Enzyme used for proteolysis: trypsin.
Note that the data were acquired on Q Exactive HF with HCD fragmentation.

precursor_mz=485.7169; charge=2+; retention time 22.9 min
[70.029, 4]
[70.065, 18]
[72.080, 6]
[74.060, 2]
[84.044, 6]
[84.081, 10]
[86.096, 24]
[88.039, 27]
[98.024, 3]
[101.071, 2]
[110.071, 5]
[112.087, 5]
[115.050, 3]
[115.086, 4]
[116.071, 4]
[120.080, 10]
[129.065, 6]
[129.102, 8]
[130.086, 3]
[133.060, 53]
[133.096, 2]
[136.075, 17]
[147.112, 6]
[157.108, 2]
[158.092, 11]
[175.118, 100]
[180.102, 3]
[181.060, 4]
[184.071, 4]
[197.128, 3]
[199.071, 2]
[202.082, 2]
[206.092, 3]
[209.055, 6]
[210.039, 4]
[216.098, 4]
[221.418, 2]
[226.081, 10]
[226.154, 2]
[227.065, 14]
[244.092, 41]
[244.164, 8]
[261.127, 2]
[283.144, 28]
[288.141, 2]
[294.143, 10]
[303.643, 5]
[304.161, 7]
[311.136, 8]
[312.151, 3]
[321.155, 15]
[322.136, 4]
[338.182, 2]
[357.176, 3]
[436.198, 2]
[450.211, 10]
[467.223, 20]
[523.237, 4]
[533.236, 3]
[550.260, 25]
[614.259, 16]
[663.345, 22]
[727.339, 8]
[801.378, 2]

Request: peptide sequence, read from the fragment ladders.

The precursor appears at m/z 485.7169 with charge 2+; its neutral mass is 969.419 Da.

Reading from the C-terminal end, the y series starts at water plus a proton (19.018):
y1 175.118: +156.100 = R
y2 304.161: +129.043 = E
y3 467.223: +163.062 = Y
y4 614.259: +147.036 = M(+15.99)
y5 727.339: +113.080 = L/I
Remainder from the last y ion to MH+: 243.09 = a gap, perhaps D + Q, or E + N, or G + W

b ions, from the N-terminus, starting at a proton (1.007):
b2 244.092: +243.085 = a gap, perhaps D + Q, or E + N, or G + W
b3 357.176: +113.084 = L/I

These singly charged ions give only part of the sequence: <243.085>LM(ox)YER. L = Leu or Ile.

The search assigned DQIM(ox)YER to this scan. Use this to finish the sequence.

243.085 = DQ (calculated 243.086)
The whole peptide comes to 969.423 Da, against 969.419 measured.

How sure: almost certain, 99%
Interpreted peaks:
175.118: y1+
244.092: b2+
88.039: a1+
550.260: y4-CH4SO+
86.096: imm(L/I)
663.345: y5-CH4SO+
467.223: y3+
136.075: imm(Y)
614.259: y4+
227.065: b2-NH3+
158.092: y1-NH3+
226.081: b2-H2O+
727.339: y5+
304.161: y2+
84.044: imm(E-H2O)
112.087: imm(R-NH3)
216.098: a2+
357.176: b3+
101.071: imm(Q)
157.108: y1-H2O+
261.127: int(IM(ox))